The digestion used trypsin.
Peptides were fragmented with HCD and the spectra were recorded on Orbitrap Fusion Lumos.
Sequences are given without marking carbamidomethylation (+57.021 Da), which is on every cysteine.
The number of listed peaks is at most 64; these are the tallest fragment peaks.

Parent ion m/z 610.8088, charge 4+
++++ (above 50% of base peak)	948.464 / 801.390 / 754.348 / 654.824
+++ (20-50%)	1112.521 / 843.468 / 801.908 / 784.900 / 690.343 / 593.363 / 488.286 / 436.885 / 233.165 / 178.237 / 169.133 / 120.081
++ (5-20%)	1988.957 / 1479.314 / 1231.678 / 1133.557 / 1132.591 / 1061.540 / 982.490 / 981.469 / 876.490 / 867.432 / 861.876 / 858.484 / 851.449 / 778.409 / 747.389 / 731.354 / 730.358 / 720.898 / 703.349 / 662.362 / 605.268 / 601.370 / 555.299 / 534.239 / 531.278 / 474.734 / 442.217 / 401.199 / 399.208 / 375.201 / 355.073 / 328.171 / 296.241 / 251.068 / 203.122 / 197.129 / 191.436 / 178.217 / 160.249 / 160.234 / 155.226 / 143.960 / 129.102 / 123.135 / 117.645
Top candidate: DDRFPVAFLAPVMNLPEEHSR
Confidence: firm, 99%
Other contenders: none found
Modified residues: none | Mass error: +2.3 ppm | Share of listed intensity explained: 55% | Cleavages seen: 12 of 20 | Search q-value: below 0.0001 | Residues whose order the peaks leave open: D1-F4, P5-V6, P11-V12, P16-E18, H19-S20
Fragment matches: 120.08 (imm F); 169.13 (internal-PV-CO); 197.13 (internal-PV); 328.17 (internal-PVM); 399.21 (y(3)); 401.20 (b(7)^2); 436.89 (y(11)^3); 474.73 (b(8)^2); 531.28 (b(9)^2); 534.24 (b(4)); 555.30 (internal-PVMNL); 654.82 (y(11)^2); 690.34 (y(12)^2); 730.36 (b(6)); 754.35 (y(6)); 801.39 (b(7)); 867.43 (y(7)); 948.46 (b(8)); 981.47 (y(8)); 1061.54 (b(9)); 1112.52 (y(9)); 1132.59 (b(10)); 1133.56 (b(20)^2)